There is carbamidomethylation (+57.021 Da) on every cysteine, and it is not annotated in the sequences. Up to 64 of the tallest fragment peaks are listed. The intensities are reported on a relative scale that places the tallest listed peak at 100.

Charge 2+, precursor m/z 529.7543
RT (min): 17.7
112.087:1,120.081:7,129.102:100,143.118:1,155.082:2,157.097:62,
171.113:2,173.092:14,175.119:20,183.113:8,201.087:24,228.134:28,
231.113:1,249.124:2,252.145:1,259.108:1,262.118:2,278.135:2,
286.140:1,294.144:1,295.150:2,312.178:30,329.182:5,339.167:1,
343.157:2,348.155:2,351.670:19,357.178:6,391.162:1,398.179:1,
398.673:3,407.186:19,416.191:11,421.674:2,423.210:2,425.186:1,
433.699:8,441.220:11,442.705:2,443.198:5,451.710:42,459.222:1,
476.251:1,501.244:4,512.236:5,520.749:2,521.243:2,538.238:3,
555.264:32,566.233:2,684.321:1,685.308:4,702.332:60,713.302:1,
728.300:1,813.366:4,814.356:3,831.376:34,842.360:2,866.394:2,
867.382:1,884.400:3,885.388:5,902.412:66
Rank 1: GVAEFNEHR
Estimated confidence: 99%
PTMs: none; Precursor mass error: -0.1 ppm; Bond coverage: 8 of 8
Ions assigned: 112.087: immonium R-NH3; 120.081: immonium F; 129.102: a2; 143.118: internal VA-CO; 157.097: b2; 171.113: internal VA; 173.092: internal AE-CO; 175.119: y1; 201.087: internal AE; 228.134: b3; 262.118: internal FN; 278.135: y4 2+; 295.150: y2-NH3; 312.178: y2; 329.182: a4; 339.167: b4-H2O; 343.157: y5-NH3 2+; 348.155: internal AEF; 351.670: y5 2+; 357.178: b4; 391.162: internal EFN; 407.186: y6-H2O 2+; 416.191: y6 2+; 423.210: y3-H2O; 441.220: y3; 443.198: y7-NH3 2+; 451.710: y7 2+; 501.244: y8 2+; 520.749: p-H2O 2+; 521.243: p-NH3 2+; 538.238: y4-NH3; 555.264: y4; 684.321: y5-H2O; 685.308: y5-NH3; 702.332: y5; 813.366: y6-H2O; 814.356: y6-NH3; 831.376: y6; 885.388: y7-NH3; 902.412: y7

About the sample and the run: Conditions of this sample: run type: standard. Note that fragmentation was by HCD. These are synthetic peptides, not a digest.